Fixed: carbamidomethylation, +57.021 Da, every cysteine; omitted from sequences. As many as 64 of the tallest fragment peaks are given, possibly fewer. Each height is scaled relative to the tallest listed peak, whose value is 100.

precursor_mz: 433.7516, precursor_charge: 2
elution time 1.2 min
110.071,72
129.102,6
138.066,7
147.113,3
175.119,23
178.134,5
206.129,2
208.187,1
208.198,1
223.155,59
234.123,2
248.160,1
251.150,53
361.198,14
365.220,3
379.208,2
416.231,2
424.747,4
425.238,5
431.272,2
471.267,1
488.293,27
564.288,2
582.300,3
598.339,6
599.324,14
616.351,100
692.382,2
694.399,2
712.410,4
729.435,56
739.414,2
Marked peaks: 175.119 (y1+ +R) | 616.351 (y5+) | 729.435 (y6+ +L) | 365.220 (y6++) | 251.150 (b2+ +HL) | 692.382 (b6+) | 598.339 (y5-H2O+) | 599.324 (y5-NH3+) | 712.410 (y6-NH3+) | 223.155 (a2+) | 424.747 (parent-H2O++) | 425.238 (parent-NH3++) | 110.071 (Imm-H)
Best candidate: HLEGVRR
Confidence: moderate, 80%
Other possibilities: anything else [very weak, 20%]
Neutral mass: 865.489 Da

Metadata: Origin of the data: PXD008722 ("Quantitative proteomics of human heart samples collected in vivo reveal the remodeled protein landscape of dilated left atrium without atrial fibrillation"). Source species: Homo sapiens. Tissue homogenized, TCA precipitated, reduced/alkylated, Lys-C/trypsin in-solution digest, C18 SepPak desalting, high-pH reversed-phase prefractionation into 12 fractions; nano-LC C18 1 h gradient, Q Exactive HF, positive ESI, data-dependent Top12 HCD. The sample: material: right atrium biopsy; clinical group: mitral valve regurgitation; fraction: 10. Digestion: trypsin. Fragmentation type: HCD.